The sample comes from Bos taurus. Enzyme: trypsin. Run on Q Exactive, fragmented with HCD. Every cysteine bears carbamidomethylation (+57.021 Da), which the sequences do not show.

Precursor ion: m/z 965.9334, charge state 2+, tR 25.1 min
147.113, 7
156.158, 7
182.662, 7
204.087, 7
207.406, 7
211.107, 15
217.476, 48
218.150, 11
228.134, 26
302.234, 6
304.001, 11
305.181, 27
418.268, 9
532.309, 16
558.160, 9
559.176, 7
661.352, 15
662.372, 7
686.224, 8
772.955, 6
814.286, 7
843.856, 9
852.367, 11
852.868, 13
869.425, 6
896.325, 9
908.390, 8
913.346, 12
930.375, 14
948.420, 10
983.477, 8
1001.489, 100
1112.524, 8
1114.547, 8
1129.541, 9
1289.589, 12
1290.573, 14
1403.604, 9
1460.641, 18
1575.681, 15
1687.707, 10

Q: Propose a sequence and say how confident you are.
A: VQQN[Deamidated]GNCQPNEENLSAK - confident

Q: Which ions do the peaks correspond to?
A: y1 147.113; b2-NH3 211.107; y2 218.150; b2 228.134; y3 305.181; y4 418.268; y5 532.309; y6 661.352; y15-NH3²⁺ 843.856; y15²⁺ 852.367; y15²⁺ M+1 852.868; b8-NH3 913.346; b8 930.375; y9-H2O 983.477; y9 1001.489; y10-NH3 1112.524; y10 1129.541; y11 1289.589; y12 1403.604; y13 1460.641; y14 1575.681

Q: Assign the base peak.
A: The m/z 1001.489 peak is y9, meaning the last 9 residues (PNEENLSAK), charge 1+.

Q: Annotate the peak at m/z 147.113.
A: At m/z 147.113 the ion is y1, which denotes the last residue (K), charge 1+.